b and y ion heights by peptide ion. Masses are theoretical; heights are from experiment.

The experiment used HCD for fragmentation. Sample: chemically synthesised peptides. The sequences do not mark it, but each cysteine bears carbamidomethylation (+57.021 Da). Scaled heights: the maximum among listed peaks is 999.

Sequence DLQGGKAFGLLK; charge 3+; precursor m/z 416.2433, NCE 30
147.11 999 y1
229.12 492 b2
260.20 578 y2
373.28 85 y3
388.76 139 y7^2+
417.27 118 y8^2+
430.30 425 y4
445.78 728 y9^2+
509.81 380 y10^2+
566.35 59 y11^2+
577.37 408 y5
648.41 712 y6
670.35 18 b7
776.50 21 y7
833.52 90 y8
874.44 21 b9

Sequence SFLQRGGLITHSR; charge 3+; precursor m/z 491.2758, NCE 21
175.12 50 y1
200.11 18 y3^2+
235.11 180 b2
250.63 61 y4^2+
262.15 29 y2
307.17 87 y5^2+
348.19 22 b3
363.72 22 y6^2+
373.70 15 b7^2+
399.21 90 y3
420.74 10 y8^2+
430.24 49 b8^2+
486.78 49 b9^2+
498.79 56 y9^2+
500.26 286 y4
537.31 53 b10^2+
562.82 240 y10^2+
605.84 17 b11^2+
613.34 82 y5
619.36 999 y11^2+
692.89 36 y12^2+
746.39 30 b7
859.48 140 b8
972.56 26 b9
1073.61 10 b10

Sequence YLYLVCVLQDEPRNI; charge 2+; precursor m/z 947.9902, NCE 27
277.15 496 b2
402.25 30 y3
440.22 606 b3
499.30 664 y4
553.30 319 b4
622.31 31 y10^2+
628.34 225 y5
652.37 210 b5
671.84 26 y11^2+
728.38 8 y12^2+
743.37 304 y6
809.92 88 y13^2+
812.40 140 b6
866.46 16 y14^2+
871.43 477 y7
882.44 9 b14^2+
911.47 155 b7
984.51 504 y8
1024.55 85 b8
1083.58 251 y9
1152.61 26 b9
1243.61 999 y10
1267.64 24 b10
1342.68 423 y11
1396.68 27 b11
1455.76 160 y12
1618.83 63 y13

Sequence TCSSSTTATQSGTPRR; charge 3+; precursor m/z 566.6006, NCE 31
175.12 22 y1
262.09 123 b2
349.12 13 b3
428.27 6 y3
451.74 12 y8^2+
487.26 36 y9^2+
537.79 53 y10^2+
588.31 107 y11^2+
631.83 183 y12^2+
675.34 244 y13^2+
718.86 999 y14^2+
798.87 78 y15^2+

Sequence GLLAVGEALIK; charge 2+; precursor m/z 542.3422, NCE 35
147.11 194 y1
171.11 529 b2
260.20 199 y2
284.20 856 b3
355.23 385 b4
365.23 52 y7^2+
373.28 103 y3
444.32 164 y4
457.29 22 y9^2+
573.36 58 y5
630.38 999 y6
729.45 903 y7
800.49 892 y8
913.57 255 y9

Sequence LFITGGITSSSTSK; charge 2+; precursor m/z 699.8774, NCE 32
147.11 17 y1
234.14 34 y2
261.16 999 b2
335.19 44 y3
374.24 74 b3
422.22 66 y4
475.29 50 b4
509.26 82 y5
513.26 17 y11^2+
532.31 8 b5
569.80 14 y12^2+
589.33 23 b6
596.29 121 y6
643.34 5 y13^2+
697.34 261 y7
702.42 4 b7
810.42 56 y8
867.44 135 y9
924.46 404 y10
1025.51 615 y11
1138.59 246 y12
1285.66 20 y13

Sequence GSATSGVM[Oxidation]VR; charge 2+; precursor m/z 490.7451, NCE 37
145.06 328 b2
175.12 427 y1
216.10 111 b3
274.19 168 y2
289.16 41 y5^2+
317.15 106 b4
332.68 83 y6^2+
383.20 17 y7^2+
421.22 368 y3
520.29 194 y4
577.31 880 y5
664.34 999 y6
765.39 419 y7
836.43 84 y8

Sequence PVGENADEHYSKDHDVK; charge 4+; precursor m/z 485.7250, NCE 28
147.11 188 y1
197.13 335 b2
246.18 915 y2
249.64 63 y4^2+
254.15 43 b3
307.15 38 y5^2+
376.85 86 y9^3+
383.19 83 b4
414.71 39 y7^2+
419.87 271 y10^3+
443.20 25 b12^3+
458.21 34 y11^3+
475.20 86 b9^2+
481.54 31 b13^3+
481.89 69 y12^3+
496.25 92 y8^2+
497.24 116 b5
498.27 100 y4
519.90 69 y13^3+
527.23 52 b14^3+
562.92 53 y14^3+
564.78 170 y9^2+
565.57 999 b15^3+
568.27 39 b6
581.92 443 y15^3+
598.60 105 b16^3+
613.29 41 y5
614.95 181 y16^3+
629.30 119 y10^2+
683.30 210 b7
686.81 275 y11^2+
722.33 189 y12^2+
779.35 440 y13^2+
812.34 33 b8
828.42 41 y7
843.87 47 y14^2+
872.38 228 y15^2+

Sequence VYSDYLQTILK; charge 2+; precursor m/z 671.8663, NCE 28
147.11 84 y1
260.20 152 y2
263.14 405 b2
350.17 63 b3
373.28 49 y3
439.77 9 y7^2+
465.20 54 b4
474.33 95 y4
540.80 10 y9^2+
602.39 117 y5
622.33 70 y10^2+
628.26 27 b5
715.47 169 y6
741.35 20 b6
869.40 5 b7
878.53 134 y7
970.45 12 b8
993.56 160 y8
1080.59 999 y9
1083.54 13 b9
1196.62 4 b10
1243.66 130 y10

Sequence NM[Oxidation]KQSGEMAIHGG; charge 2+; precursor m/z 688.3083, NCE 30
262.09 341 b2
270.12 999 y3
383.20 125 y4
454.24 211 y5
557.77 145 y11^2+
585.28 130 y6
622.28 138 b11^2+
771.35 176 y8
858.38 419 y9
986.44 178 y10
1106.50 184 b10
1114.53 217 y11

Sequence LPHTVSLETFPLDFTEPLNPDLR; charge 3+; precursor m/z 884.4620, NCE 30
175.12 45 y1
211.14 98 b2
288.20 328 y2
348.20 12 b3
412.73 131 y7^2+
449.25 12 b4
489.77 9 b9^2+
500.28 205 y4
548.32 37 b5
563.30 28 b10^2+
611.83 13 b11^2+
614.33 115 y5
635.35 15 b6
725.88 30 b13^2+
727.41 49 y6
748.44 30 b7
763.90 31 y13^2+
824.46 999 y7
837.43 11 y14^2+
877.48 84 b8
914.46 9 b16^2+
953.51 210 y8
978.53 124 b9
1054.55 290 y9
1125.59 274 b10
1201.62 101 y10
1316.65 119 y11
1335.73 31 b12
1429.73 39 y12
1450.76 38 b13
1526.78 46 y13

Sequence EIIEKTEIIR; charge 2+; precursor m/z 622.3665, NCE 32
175.12 918 y1
243.13 642 b2
288.20 99 y2
356.22 92 b3
380.24 155 y6^2+
401.29 97 y3
444.76 106 y7^2+
485.26 35 b4
501.30 458 y8^2+
530.33 160 y4
557.85 139 y9^2+
613.36 701 b5
631.38 756 y5
714.40 31 b6
759.47 709 y6
888.51 999 y7
1001.60 658 y8

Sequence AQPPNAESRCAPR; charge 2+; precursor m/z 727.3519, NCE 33
175.12 57 y1
200.10 137 b2
272.17 55 y2
373.69 64 y6^2+
627.80 999 y11^2+
746.37 61 y6
1157.55 30 y10
1254.60 68 y11

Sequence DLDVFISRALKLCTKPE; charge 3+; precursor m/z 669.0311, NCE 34
148.06 552 y1
187.11 716 y3^2+
229.12 745 b2
245.11 999 y2
344.15 994 b3
438.24 60 y7^2+
443.21 147 b4
634.29 117 y5
651.86 126 y11^2+
708.41 473 y12^2+
747.37 160 y6
781.94 767 y13^2+
831.47 427 y14^2+
875.47 131 y7
880.99 188 b15^2+
888.99 640 y15^2+
946.50 90 b8
1017.54 90 b9
1059.59 61 y9
1130.62 61 b10
1258.72 57 b11